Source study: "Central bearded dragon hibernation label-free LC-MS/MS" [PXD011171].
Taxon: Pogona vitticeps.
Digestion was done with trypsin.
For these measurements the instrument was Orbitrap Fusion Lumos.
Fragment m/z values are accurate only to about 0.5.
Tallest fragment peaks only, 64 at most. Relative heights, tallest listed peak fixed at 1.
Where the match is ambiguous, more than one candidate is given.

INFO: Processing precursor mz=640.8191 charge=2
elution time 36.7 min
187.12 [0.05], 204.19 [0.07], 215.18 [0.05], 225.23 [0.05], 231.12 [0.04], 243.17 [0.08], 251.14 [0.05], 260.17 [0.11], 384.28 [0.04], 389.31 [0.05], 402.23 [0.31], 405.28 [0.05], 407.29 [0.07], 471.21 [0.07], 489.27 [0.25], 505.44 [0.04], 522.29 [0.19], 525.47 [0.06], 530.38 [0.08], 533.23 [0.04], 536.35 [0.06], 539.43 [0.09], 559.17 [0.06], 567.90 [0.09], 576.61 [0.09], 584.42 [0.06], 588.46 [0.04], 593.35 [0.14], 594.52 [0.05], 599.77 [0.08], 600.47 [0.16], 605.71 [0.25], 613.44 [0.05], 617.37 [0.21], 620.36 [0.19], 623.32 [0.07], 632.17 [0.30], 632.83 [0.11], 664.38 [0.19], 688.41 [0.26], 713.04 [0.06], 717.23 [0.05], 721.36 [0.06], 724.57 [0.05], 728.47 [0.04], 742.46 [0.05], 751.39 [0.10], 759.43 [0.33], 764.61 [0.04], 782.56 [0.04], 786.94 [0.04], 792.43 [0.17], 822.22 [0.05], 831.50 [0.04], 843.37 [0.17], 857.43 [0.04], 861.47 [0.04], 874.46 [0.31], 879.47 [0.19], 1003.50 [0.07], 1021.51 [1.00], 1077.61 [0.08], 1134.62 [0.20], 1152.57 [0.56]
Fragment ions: y2 +GQ = 204.19, y4 +PT = 402.23, y5 +S = 489.27, y6 +K = 617.37, y7 +A = 688.41, y8 +A = 759.43, y9 +D = 874.46, y10 +F = 1021.51, y11 +M = 1152.57, b2 +KM = 260.17, b3 +F = 407.29, b4 +D = 522.29, b5 +A = 593.35, b6 +A = 664.38, b7 +K = 792.43, b8 +S = 879.47, b10 +PT = 1077.61, b10²⁺ = 539.43, b11 +G = 1134.62, y2-NH3 = 187.12, y4-H2O = 384.28, y5-H2O = 471.21, y8-NH3 = 742.46, y9-NH3 = 857.43, y10-H2O = 1003.50, b2-NH3 = 243.17, b3-H2O = 389.31, b8-H2O = 861.47, b11²⁺ or y11-H2O²⁺ = 567.90, precursor-H2O²⁺ = 632.17, b5 M+1 = 594.52
Best hit: KMFDAAKSPTGQ, very strong
Error: +0.4 ppm | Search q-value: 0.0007 | Protein's organism: Pogona vitticeps